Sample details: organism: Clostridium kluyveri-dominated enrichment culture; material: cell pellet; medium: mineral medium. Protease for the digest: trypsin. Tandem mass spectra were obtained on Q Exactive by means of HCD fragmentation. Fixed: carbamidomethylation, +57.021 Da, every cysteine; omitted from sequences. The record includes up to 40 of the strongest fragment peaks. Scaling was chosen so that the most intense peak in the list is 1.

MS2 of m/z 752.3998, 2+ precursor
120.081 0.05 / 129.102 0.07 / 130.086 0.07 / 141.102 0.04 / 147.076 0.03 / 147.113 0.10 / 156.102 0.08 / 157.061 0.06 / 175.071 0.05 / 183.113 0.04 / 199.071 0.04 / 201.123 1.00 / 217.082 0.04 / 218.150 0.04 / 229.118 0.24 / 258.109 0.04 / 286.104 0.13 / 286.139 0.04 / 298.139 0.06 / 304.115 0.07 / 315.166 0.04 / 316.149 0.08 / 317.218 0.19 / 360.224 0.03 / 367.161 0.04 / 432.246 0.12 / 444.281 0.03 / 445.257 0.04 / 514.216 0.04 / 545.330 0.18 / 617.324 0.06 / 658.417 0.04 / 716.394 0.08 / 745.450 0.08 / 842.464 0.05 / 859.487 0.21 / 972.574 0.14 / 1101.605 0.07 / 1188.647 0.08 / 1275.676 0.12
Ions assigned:
m/z 147.113: y(1)+ +K
m/z 317.218: y(3)+ +GI
m/z 432.246: y(4)+ +D
m/z 545.330: y(5)+ +L
m/z 658.417: y(6)+ +I
m/z 745.450: y(7)+ +S
m/z 859.487: y(8)+ +N
m/z 972.574: y(9)+ +I
m/z 1188.647: y(11)+ +SE
m/z 1275.676: y(12)+ +S
m/z 229.118: b(2)+ +DI
m/z 316.149: b(3)+ +S
m/z 129.102: y(1)-H2O+
m/z 130.086: y(1)-NH3+
m/z 842.464: y(8)-NH3+
m/z 298.139: b(3)-H2O+
m/z 514.216: b(5)-H2O+
m/z 201.123: a(2)+
m/z 147.076: int(SS-CO)
m/z 157.061: int(SS-H2O)
m/z 175.071: int(SS)
m/z 199.071: int(SE-H2O)
m/z 217.082: int(SE)
m/z 286.104: int(SSE-H2O)
m/z 286.139: int(LDG)
m/z 304.115: int(SSE)
m/z 315.166: int(INS)
Proposed peptide: DISSEINSILDGIK
Probability correct: 99%
Next best: none close
Chemical formula: C64H110N16O25
Calculated monoisotopic mass: 1502.7828 Da
Error: +1.5 ppm
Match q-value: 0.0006
Residues whose order the peaks leave open: D1-I2, S4-E5, G12-I13